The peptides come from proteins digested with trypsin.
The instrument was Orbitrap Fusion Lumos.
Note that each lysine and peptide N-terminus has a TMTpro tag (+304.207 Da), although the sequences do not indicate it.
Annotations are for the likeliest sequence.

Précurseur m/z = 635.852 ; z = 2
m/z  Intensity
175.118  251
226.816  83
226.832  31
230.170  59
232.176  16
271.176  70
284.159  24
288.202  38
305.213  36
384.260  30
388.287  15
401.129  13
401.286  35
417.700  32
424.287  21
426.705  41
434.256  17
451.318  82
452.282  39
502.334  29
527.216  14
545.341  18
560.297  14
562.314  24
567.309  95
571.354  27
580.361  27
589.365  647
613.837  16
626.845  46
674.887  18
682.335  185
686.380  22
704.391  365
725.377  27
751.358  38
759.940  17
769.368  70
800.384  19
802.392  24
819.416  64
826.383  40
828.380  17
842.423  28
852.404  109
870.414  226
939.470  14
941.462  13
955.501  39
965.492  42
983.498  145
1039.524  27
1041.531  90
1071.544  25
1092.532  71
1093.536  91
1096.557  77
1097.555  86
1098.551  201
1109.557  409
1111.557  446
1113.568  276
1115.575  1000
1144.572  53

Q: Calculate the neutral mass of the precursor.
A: 1269.689 Da. Working: subtract the proton mass 1.00728 from the m/z, then multiply by 2.

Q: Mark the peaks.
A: 175.118 -> y1 +R, 288.202 -> y2 +I, 401.286 -> y3 +L, 502.334 -> y4 +T, 589.365 -> y5 +S, 704.391 -> y6 +D, 819.416 -> y7 +D, 452.282 -> b1 +F, 567.309 -> b2 +D, 682.335 -> b3 +D, 769.368 -> b4 +S, 870.414 -> b5 +T, 983.498 -> b6 +L, 271.176 -> y2-NH3, 384.260 -> y3-NH3, 571.354 -> y5-H2O, 686.380 -> y6-H2O, 802.392 -> y7-NH3, 751.358 -> b4-H2O, 852.404 -> b5-H2O, 965.492 -> b6-H2O, 424.287 -> a1, 842.423 -> a5, 955.501 -> a6, 626.845 -> precursor-H2O++, 305.213 -> tag ion

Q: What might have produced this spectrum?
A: FDDSTLIR, probability 0.99